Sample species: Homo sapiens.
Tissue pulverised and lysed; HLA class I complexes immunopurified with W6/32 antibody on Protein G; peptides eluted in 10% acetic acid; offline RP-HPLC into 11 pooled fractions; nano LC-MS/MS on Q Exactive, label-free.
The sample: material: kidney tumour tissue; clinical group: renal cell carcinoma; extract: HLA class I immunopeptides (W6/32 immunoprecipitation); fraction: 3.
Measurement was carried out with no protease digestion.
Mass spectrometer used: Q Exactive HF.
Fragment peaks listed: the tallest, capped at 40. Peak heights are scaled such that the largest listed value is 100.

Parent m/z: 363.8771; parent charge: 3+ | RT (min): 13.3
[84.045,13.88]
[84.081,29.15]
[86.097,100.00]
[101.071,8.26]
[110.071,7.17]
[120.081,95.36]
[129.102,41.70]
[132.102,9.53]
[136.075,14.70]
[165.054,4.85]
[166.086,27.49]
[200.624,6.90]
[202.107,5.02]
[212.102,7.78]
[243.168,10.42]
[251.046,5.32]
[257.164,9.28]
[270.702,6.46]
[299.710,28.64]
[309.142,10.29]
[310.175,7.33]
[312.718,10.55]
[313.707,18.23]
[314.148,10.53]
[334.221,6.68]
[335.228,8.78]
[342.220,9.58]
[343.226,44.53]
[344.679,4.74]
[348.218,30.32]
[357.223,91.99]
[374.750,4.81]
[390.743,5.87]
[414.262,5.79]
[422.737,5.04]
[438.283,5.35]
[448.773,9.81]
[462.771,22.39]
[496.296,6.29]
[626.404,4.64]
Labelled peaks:
86.097: imm(L/I)
120.081: imm(F)
166.086: y1
200.624: b3²⁺
212.102: internal PN
257.164: b4²⁺
313.707: b5²⁺
348.218: b6-H2O²⁺
357.223: b6²⁺
462.771: b8²⁺
496.296: b4-NH3
626.404: b5
Shortlist: {"RRSIISPNF": "firm"}
Modified residues: none
Elemental formula: C48H80N16O13
Calculated monoisotopic mass: 1088.6091 Da
Mass error: +0.4 ppm
Order not fixed by the main ion series: R1-S3, P7-N8